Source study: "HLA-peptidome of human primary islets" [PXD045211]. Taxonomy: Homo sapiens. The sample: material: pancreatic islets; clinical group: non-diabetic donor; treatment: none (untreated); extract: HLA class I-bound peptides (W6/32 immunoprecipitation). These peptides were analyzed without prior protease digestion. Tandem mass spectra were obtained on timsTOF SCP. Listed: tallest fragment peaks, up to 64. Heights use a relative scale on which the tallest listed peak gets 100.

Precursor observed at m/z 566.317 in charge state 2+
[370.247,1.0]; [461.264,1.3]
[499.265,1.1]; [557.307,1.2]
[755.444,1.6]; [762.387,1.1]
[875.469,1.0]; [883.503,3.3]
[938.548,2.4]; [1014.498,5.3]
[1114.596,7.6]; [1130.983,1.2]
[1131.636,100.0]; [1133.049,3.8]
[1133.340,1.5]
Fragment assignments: 762.387: y6 | 875.469: y7 +L | 370.247: b3 +KQL | 755.444: b6 +KEQ | 883.503: b7 +Q | 499.265: b8-NH3 2+ | 557.307: precursor-H2O 2+ | 1131.636: precursor
Candidate: KQLKEQQMV
Confidence in the match: 0.90
Modified residues: none; Elemental formula: C48H86N14O15S; Intensity explained: 83%; Cleavages seen: 4 of 8; Residues whose order the peaks leave open: K1-Q2, K4-Q6, M8-V9